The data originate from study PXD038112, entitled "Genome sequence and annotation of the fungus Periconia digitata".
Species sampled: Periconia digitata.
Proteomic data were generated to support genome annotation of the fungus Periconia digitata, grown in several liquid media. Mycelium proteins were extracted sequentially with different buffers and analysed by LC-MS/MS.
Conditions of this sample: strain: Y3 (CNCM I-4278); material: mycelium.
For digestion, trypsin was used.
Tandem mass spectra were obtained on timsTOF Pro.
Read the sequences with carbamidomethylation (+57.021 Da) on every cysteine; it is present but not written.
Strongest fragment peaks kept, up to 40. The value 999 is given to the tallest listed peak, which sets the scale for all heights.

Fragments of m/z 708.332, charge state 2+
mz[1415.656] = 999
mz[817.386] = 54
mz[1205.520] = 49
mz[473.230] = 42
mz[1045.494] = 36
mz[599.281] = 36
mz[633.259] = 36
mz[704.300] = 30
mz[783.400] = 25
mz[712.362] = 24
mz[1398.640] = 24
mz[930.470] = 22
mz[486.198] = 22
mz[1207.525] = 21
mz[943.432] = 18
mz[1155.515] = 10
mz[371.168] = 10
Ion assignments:
- b3, 371.168
- y4, 473.230
- b4, 486.198
- b5, 599.281
- y5, 633.259
- y6, 704.300
- b6, 712.362
- b7, 783.400
- y7, 817.386
- y8, 930.470
- b8, 943.432
- y9, 1045.494
- b10, 1155.515
- y10, 1205.520
- parent, 1415.656
Leading candidate: PLCDLLACPDNK
Conf.: 99%
Close rivals: none found
Modified residues: only the fixed ones
Elemental formula: C59H98N16O20S2
Theoretical neutral mass: 1414.6585 Da
Matched intensity: 97%
Cleavages seen: 8 of 11
Protein: Importin subunit alpha (PDIGIT_LOCUS14396, A0A9W4UVN4)
Location: 425-436
Taxon: Periconia digitata
Measured neutral mass: 1414.649 Da